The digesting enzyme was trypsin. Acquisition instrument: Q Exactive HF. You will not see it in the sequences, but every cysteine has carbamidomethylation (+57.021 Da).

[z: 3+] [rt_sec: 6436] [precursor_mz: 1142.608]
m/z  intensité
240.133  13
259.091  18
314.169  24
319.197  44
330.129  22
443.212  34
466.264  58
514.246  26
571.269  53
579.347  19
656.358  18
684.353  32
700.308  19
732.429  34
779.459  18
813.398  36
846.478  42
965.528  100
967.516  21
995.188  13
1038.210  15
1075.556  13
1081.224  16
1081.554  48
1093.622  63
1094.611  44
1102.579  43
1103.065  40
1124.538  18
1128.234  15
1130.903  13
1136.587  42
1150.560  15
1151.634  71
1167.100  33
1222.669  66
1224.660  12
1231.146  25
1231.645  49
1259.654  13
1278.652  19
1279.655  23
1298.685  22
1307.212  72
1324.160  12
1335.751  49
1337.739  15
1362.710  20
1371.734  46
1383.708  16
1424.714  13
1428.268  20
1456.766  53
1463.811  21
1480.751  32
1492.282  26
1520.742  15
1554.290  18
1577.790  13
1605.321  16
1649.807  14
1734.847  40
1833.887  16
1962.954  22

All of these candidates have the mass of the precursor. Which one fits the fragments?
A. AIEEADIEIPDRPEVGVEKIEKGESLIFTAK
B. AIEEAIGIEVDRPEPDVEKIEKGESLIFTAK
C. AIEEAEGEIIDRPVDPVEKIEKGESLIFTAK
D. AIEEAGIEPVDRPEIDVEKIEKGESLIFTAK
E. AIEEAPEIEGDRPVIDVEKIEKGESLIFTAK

AIEEAGIEPVDRPEIDVEKIEKGESLIFTAK, choice D. b and y ions matched in the spectrum: 26 for A, 27 for B, 26 for C, 33 for D and 25 for E.

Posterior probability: 99%
Fragment annotation:
| m/z | ion |
|---|---|
| 965.528 | y9 |
| 1307.212 | y23++ |
| 1151.634 | y20++ |
| 1222.669 | y11 |
| 1093.622 | y10 |
| 466.264 | y4 |
| 1456.766 | y26++ |
| 571.269 | b6 |
| 1231.645 | b22++ isotope |
| 1335.751 | y12 |
| 1081.554 | y29+++ isotope |
| 1371.734 | y24++ |
| 319.197 | y3 |
| 1102.579 | b20++ |
| 1136.587 | precursor-H2O+++ |
| 846.478 | y15++ |
| 1734.847 | b16 |
| 813.398 | b8 |
| 443.212 | b4 |
| 732.429 | y13++ |
| 1167.100 | b21++ |
| 684.353 | b7 |
| 1480.751 | b27++ |
| 1492.282 | y27++ |
| 514.246 | b5 |
| 1231.146 | b22++ |
| 314.169 | b3 |
| 1962.954 | b18 |
| 330.129 | int. EEA |
| 1298.685 | y23-NH3++ |
| 1362.710 | y24-H2O++ |
| 1428.268 | y25++ |
| 579.347 | y5 |
| 1554.290 | b28++ |
| 259.091 | int. EE |
| 779.459 | y7 |
| 656.358 | a7 |
| 1124.538 | b11 |
| 1081.224 | y29+++ |
| 1833.887 | b17 |
| 1038.210 | y28+++ |
| 1259.654 | b23++ |
| 1324.160 | b24++ |